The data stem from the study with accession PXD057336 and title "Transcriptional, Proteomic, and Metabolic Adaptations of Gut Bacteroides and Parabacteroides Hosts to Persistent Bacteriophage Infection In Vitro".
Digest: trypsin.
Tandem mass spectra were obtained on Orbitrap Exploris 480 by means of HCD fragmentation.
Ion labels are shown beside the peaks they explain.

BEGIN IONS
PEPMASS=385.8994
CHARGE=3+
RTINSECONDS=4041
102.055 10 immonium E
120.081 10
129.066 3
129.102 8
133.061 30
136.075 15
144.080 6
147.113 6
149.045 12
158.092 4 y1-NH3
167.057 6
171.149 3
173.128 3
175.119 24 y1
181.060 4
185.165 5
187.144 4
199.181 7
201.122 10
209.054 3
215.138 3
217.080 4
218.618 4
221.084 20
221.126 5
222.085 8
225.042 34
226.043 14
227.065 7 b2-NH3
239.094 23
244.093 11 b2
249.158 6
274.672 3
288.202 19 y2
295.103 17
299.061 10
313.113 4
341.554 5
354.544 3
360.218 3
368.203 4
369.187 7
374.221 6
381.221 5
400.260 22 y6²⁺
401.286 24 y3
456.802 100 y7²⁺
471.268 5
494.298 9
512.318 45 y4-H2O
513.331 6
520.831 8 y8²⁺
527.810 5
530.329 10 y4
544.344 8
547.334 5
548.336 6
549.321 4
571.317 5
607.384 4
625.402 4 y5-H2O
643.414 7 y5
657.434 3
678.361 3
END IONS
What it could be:
- DQLRLELIR (50%)
- DQLRLELLR (50%)
These differ only by I and L, which have the same mass.